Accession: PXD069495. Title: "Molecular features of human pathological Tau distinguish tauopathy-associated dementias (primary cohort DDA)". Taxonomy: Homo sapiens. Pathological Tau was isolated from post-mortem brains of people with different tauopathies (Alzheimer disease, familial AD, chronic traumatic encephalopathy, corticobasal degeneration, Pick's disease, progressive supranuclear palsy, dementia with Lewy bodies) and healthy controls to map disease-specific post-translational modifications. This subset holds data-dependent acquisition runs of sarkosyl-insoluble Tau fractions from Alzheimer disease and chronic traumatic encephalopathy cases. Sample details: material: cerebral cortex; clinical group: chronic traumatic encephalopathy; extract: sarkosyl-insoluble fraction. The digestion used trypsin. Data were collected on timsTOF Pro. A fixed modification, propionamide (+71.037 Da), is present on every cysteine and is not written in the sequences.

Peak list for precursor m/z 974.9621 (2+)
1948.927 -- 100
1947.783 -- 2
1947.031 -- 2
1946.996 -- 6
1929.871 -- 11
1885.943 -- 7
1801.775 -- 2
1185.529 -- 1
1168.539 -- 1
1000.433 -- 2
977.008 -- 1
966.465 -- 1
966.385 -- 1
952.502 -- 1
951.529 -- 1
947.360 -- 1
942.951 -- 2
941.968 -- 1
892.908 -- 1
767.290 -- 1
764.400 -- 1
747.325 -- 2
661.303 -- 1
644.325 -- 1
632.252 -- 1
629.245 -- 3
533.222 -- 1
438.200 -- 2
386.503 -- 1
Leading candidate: ISVTNEHSESTLNVM[+15.9949]SGK
Estimated confidence: 60%
Runners-up: none close
Matched peaks: 1948.927 [prec]; 438.200 [y4]; 644.325 [b6]; 966.465 [prec-NH3 2+]; 892.908 [b17-H2O 2+]; 1185.529 [b11]; 1168.539 [y11]; 764.400 [y7]